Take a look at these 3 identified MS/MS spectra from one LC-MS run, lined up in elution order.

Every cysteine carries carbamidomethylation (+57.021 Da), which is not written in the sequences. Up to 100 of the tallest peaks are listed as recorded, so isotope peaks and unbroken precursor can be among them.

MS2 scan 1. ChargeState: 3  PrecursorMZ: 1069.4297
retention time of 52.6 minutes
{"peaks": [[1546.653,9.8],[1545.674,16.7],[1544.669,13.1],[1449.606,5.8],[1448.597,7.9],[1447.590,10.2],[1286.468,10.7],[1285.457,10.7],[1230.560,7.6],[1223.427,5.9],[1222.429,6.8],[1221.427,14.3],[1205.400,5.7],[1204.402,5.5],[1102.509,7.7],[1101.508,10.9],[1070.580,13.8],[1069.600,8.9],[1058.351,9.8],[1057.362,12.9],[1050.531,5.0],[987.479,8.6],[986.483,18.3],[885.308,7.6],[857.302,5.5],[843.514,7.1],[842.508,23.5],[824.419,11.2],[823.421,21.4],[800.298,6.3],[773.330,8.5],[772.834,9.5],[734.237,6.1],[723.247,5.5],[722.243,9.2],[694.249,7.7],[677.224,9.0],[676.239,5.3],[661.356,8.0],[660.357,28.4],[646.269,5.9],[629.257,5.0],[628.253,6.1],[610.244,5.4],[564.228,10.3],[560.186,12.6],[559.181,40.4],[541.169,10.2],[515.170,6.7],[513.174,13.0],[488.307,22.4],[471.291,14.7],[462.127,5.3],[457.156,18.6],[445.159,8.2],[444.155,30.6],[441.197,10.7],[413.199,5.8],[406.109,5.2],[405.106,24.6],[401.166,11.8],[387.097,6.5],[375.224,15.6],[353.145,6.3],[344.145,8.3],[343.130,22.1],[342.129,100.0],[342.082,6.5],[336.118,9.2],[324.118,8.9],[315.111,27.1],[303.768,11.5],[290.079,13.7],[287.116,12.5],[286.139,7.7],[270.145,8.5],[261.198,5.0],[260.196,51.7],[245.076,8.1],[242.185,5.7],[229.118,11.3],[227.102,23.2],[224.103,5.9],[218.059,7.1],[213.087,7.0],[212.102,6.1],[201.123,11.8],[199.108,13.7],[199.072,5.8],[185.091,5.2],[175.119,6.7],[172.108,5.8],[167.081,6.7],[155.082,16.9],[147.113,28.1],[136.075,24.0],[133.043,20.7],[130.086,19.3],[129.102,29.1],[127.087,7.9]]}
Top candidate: IGDSDGTGNCEDPEDVPGCEDYYGDLDLK with an M+1 precursor (prob. 0.99)
Molecular formula: C131H193N33O57S2; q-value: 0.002
Explained peaks:
147.11	y_1 +K
260.20	y_2 +L
375.22	y_3 +D
488.31	y_4 +L
660.36	y_6 +GD
823.42	y_7 +Y
986.48	y_8 +Y
1101.51	y_9 +D
1230.56	y_10 +E
1447.59	y_12 +GC
1544.67	y_13 +P
772.83	y_13^2+
286.14	b_3 +IGD
646.27	b_7
1221.43	b_12
129.10	y_1-18
130.09	y_1-17
242.19	y_2-18
628.25	b_7-18
800.30	b_9-17
1204.40	b_12-17
315.11	internal-PGC
324.12	internal-EDP-18
336.12	internal-YGD
342.13	internal-EDP
344.15	internal-EDV
387.10	internal-CED-18
401.17	internal-GDLD
405.11	internal-CED
441.20	internal-PEDV
444.16	internal-PGCE
457.16	internal-DPED
462.13	internal-GCED
559.18	internal-PGCED
722.24	internal-PGCEDY
133.04	imm C(cam)
136.08	imm Y
261.20	y_2 13C
343.13	internal-EDP 13C
406.11	internal-CED 13C
445.16	internal-PGCE 13C
560.19	internal-PGCED 13C
629.26	b_7-18 13C
661.36	y_6 13C
723.25	internal-PGCEDY 13C
773.33	y_13^2+ 13C
824.42	y_7 13C
987.48	y_8 13C
1102.51	y_9 13C
1205.40	b_12-17 13C
1222.43	b_12 13C
1223.43	b_12 13C2
1448.60	y_12 13C
1449.61	y_12 13C2
1545.67	y_13 13C

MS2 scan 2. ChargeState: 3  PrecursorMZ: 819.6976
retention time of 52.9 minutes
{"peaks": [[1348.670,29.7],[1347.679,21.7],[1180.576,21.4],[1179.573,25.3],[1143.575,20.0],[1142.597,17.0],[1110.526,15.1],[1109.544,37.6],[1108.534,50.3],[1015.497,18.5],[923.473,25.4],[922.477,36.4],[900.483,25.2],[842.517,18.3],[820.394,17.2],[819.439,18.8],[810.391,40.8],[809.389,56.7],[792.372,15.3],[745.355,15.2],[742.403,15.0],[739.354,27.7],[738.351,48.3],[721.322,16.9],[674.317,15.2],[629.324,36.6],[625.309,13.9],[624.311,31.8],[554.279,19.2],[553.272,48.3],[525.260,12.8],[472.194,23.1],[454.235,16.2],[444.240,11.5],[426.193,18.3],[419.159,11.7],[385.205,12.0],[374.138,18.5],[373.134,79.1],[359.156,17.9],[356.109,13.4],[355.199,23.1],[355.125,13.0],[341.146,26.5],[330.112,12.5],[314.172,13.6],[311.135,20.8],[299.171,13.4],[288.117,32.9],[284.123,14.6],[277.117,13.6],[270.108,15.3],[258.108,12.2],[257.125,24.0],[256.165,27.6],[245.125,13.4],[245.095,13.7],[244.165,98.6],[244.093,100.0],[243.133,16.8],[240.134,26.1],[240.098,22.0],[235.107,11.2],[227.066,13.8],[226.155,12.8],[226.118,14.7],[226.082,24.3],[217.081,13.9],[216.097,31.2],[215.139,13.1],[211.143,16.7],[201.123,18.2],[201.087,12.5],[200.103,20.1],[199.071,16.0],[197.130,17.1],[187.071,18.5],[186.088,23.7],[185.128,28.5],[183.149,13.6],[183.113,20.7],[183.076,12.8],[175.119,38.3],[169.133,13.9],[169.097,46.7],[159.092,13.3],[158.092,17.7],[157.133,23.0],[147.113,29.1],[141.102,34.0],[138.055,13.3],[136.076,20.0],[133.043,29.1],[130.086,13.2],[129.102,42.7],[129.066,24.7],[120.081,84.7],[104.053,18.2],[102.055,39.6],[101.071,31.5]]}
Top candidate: NEEVAN[Deamidated]GFSCPAAGELANAGSFSR with an M+1 precursor (prob. 0.90)
Molecular formula: C102H154N30O39S
Explained peaks:
175.12	y_1 +R
553.27	y_5
624.31	y_6 +A
738.35	y_7 +N
809.39	y_8 +A
922.48	y_9 +L
1108.53	y_11 +GE
1179.57	y_12 +A
244.09	b_2 +NE
373.13	b_3 +E
158.09	y_1-17
245.13	y_2-17
721.32	y_7-17
226.08	b_2-18
227.07	b_2-17
355.13	b_3-18
356.11	b_3-17
216.10	a_2
200.10	internal-AAG
240.10	internal-AGE-18
240.13	internal-PAA
257.13	internal-ANA
258.11	internal-AGE
299.17	internal-LAN
314.17	internal-ELA
102.06	imm E
120.08	imm F
133.04	imm C(cam)
245.10	b_2 13C
374.14	b_3 13C
554.28	y_5 13C
625.31	y_6 13C
739.35	y_7 13C
810.39	y_8 13C
923.47	y_9 13C
1109.54	y_11 13C
1180.58	y_12 13C

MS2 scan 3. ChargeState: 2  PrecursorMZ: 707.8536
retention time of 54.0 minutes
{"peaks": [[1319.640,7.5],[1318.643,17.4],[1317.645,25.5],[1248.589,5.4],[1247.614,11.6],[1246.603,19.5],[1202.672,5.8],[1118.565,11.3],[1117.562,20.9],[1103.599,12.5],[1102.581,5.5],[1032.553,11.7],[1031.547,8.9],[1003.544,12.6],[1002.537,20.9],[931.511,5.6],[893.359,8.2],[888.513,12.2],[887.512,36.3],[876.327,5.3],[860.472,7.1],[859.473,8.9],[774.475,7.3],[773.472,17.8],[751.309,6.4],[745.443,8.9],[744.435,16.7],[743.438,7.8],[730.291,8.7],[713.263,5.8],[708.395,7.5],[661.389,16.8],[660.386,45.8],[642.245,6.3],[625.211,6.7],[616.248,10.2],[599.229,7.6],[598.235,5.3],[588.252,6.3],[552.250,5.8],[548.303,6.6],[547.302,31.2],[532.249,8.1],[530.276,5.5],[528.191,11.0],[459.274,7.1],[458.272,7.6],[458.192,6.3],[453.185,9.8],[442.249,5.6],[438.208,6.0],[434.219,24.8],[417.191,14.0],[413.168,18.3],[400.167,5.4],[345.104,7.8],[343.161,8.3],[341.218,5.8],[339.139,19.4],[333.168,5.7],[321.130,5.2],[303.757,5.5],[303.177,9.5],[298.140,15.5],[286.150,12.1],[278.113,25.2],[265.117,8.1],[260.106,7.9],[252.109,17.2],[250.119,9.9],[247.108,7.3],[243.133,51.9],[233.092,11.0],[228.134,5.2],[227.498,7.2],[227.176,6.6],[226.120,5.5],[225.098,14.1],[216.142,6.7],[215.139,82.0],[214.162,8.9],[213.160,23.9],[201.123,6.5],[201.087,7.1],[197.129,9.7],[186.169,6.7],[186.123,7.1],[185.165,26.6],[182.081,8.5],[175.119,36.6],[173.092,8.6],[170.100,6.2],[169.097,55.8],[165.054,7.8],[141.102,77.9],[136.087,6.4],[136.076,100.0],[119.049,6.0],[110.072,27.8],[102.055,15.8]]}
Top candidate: PAEDDNIIIMQR (prob. 0.99)
Molecular formula: C59H99N17O21S; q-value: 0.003
Explained peaks:
175.12	y_1 +R
303.18	y_2 +Q
434.22	y_3 +M
547.30	y_4 +I
660.39	y_5 +I
773.47	y_6 +I
887.51	y_7 +N
1002.54	y_8 +D
1117.56	y_9 +D
1246.60	y_10 +E
1317.65	y_11 +A
169.10	b_2 +PA
298.14	b_3 +E
413.17	b_4 +D
528.19	b_5 +D
642.25	b_6 +N
286.15	y_2-17
417.19	y_3-17
530.28	y_4-17
625.21	b_6-17
141.10	a_2
341.22	internal-NII
343.16	internal-DNI
345.10	internal-DDN
102.06	imm E
170.10	b_2 13C
548.30	y_4 13C
661.39	y_5 13C
774.48	y_6 13C
888.51	y_7 13C
1003.54	y_8 13C
1118.57	y_9 13C
1247.61	y_10 13C
1318.64	y_11 13C
1319.64	y_11 13C2

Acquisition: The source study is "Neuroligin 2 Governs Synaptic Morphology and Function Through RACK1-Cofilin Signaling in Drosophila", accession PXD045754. Biological source: Drosophila melanogaster. Experimental condition: extract: affinity pull-down. The peptides result from digestion with trypsin. Instrument and fragmentation method: Q Exactive, HCD.